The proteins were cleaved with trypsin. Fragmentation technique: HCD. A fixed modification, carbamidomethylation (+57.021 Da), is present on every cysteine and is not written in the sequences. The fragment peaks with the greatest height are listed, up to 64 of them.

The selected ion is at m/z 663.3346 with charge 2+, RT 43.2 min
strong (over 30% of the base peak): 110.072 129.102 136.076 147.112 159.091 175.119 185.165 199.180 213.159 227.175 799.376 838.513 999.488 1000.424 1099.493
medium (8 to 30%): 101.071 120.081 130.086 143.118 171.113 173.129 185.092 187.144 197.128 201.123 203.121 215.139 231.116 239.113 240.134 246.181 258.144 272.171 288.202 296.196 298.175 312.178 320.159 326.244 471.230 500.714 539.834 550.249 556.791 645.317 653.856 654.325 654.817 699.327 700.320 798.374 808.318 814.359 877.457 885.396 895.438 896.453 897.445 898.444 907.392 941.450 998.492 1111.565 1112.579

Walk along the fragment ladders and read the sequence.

Given a precursor m/z of 663.3346 and a charge of 2+, the neutral mass equals 1324.655 Da.

y series, reading in from the C-terminus, initial value water plus a proton (19.018):
y1 175.119: +156.101 = R
y2 312.178: +137.059 = H
y 699.327: +387.149 = a gap that this step does not resolve
y 814.359: +115.032 = D
y 885.396: +71.037 = A
y 1000.424: +115.028 = D
y 1099.493: +99.069 = V
Whole peptide (MH+) minus the last y ion: 226.17 = a mass that would fit L/I + L/I

b series, N-terminal end first, starting from the mass of a proton (1.007):
b2 227.175: +226.168 = a mass that would fit L/I + L/I
b3 326.244: +99.069 = V

From these steps alone: {226.168}VDAD{387.149}HR.

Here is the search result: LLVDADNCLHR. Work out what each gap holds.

226.168 = LL (calculated 226.168)
387.149 = NC[+57.0215]L (calculated 387.158)
Its calculated mass is 1324.656 Da, and the precursor gives 1324.655.

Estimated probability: 99%
Annotated peaks: 199.180 (a2); 227.175 (b2); 175.119 (y1); 1000.424 (y8); 110.072 (immonium H); 1099.493 (y9); 699.327 (y5); 885.396 (y7); 550.249 (y9 2+); 500.714 (y8 2+); 814.359 (y6); 654.817 (prec-NH3 2+); 312.178 (y2); 654.325 (prec-H2O 2+); 326.244 (b3)
Probable second peptide in the scan: IVITVVEEHER/2 at m/z 662.37, with 213.159 (b2); 798.374 (y6); 897.445 (y7); 998.492 (y8); 1111.565 (y9)